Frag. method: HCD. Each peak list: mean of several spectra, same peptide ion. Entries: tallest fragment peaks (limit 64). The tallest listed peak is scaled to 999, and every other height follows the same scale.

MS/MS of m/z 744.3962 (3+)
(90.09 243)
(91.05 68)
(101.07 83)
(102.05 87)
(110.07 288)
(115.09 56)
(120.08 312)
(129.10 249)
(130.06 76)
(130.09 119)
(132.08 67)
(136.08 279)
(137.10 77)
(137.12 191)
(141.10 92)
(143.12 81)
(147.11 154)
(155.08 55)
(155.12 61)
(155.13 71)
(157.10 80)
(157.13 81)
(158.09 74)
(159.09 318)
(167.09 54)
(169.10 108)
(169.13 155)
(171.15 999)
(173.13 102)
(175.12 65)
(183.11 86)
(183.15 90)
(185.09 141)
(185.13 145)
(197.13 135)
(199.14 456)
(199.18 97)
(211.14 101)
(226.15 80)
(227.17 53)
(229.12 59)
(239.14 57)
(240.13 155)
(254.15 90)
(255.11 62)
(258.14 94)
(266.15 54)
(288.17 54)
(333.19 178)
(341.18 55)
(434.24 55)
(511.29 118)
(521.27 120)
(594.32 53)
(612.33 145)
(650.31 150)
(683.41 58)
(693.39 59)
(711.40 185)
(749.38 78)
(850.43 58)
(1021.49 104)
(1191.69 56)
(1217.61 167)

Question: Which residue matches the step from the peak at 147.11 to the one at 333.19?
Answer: The peaks are 186.08 apart, matching tryptophan (W) with residue mass 186.08.

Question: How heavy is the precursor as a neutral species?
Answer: 2230.167 Da, i.e. (m/z − 1.00728) × 3.

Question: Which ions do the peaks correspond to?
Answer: 102.05 (immonium E), 129.10 (y(1)-H2O), 130.09 (y(1)-NH3), 147.11 (y(1)), 159.09 (immonium W), 171.15 (a(2)), 199.14 (b(2)), 254.15 (internal PVG), 333.19 (y(2)), 341.18 (internal SPVG), 434.24 (y(3)), 521.27 (y(4)), 650.31 (y(5)), 683.41 (b(7)), 749.38 (y(6)), 850.43 (y(7)), 1021.49 (y(9)), 1217.61 (y(11))

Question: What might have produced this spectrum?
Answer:
- VVVT(cam)GLGMLSPVGNTVESTWK	firm